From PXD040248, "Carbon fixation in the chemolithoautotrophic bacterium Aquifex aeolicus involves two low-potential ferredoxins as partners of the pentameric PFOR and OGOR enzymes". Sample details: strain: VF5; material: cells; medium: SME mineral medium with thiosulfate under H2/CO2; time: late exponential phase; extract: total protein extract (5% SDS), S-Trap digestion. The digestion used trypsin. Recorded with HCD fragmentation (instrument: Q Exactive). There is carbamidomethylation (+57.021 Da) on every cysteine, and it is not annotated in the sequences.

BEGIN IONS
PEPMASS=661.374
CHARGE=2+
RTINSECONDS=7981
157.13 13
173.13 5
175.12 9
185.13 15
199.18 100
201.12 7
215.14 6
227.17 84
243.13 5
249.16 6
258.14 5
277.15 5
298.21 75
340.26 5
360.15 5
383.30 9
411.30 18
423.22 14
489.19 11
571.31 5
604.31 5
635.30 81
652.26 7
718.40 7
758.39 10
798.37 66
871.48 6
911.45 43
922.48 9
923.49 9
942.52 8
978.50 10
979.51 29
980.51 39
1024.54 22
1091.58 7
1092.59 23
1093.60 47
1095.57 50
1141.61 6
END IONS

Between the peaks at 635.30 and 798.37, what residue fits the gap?
The spacing comes out at 163.07. That corresponds to tyrosine (Y), residue mass 163.06.

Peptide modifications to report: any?
No, none.

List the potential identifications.
LLALIYPDFEK [very strong]

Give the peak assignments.
int(LA-CO) = 157.13 | int(LA) = 185.13 | a(2) = 199.18 | b(2) = 227.17 | int(IY-CO) = 249.16 | y(2)-H2O = 258.14 | int(IY) = 277.15 | b(3) = 298.21 | int(PDF) = 360.15 | a(4) = 383.30 | b(4) = 411.30 | y(3) = 423.22 | int(PDFE) = 489.19 | y(5) = 635.30 | y(6) = 798.37 | y(7) = 911.45 | y(8) = 1024.54 | y(9) = 1095.57

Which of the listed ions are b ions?
b2, b3 and b4.

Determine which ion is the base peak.
Ion: a(2). m/z: 199.18. Corresponds to the first 2 residues (LL), charge 1+, minus CO.

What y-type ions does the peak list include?
y3, y5, y6, y7, y8 and y9.

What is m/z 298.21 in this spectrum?
Peak at m/z 298.21, assigned b(3): the first 3 residues (LLA), charge 1+.